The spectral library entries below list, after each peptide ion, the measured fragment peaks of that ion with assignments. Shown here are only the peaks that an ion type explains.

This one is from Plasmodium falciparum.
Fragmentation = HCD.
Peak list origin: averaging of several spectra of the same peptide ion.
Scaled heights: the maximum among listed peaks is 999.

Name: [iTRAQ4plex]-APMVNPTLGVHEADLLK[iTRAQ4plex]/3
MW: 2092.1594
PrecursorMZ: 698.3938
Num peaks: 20
145.107 181 tag ion
291.214 999 y1
404.299 425 y2
442.209 213 internal-PMVN
444.240 267 b3
485.277 519 y7 2+
517.383 655 y3
543.308 361 b4
563.322 113 y9 2+
632.409 356 y4
657.351 801 b5
703.446 580 y5
718.915 128 y12 2+
719.417 151 y12 2+ 13C
832.489 419 y6
837.437 103 b7-H2O
939.515 171 y16 2+
969.546 313 y7
1025.559 102 b9
1125.633 110 y9
Probability correct: 0.99

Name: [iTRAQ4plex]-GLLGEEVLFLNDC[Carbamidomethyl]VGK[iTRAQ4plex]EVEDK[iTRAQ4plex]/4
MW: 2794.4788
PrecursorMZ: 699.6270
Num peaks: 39
145.109 124 tag ion
187.071 37 internal-GE
228.134 16 internal-LN
230.077 38 internal-ND
233.165 75 internal-LF-CO
261.158 41 internal-LF
287.219 50 a2
291.214 813 y1
315.214 125 b2
343.161 18 internal-LND
388.231 12 y2-H2O
400.304 78 a3
402.246 25 internal-K[iTRAQ4plex]E
406.241 133 y2
428.298 198 b3
459.267 41 internal-GK[iTRAQ4plex]E
485.320 131 b4
517.278 80 y3-H2O
535.280 172 y3
546.810 230 y7 2+
558.336 36 internal-VGK[iTRAQ4plex]E
586.370 78 a5
596.344 112 y8 2+
614.362 398 b5
634.352 109 y4
676.359 293 y9 2+
715.411 76 a6
733.872 117 y10 2+
743.405 999 b6
763.395 71 y5
782.382 76 y11-NH3 2+
790.894 329 y11 2+
814.480 47 a7
842.473 649 b7
847.435 222 y12 2+
920.970 177 y13 2+
955.556 237 b8
1035.592 13 y6
1092.612 48 y7
Probability correct: 0.99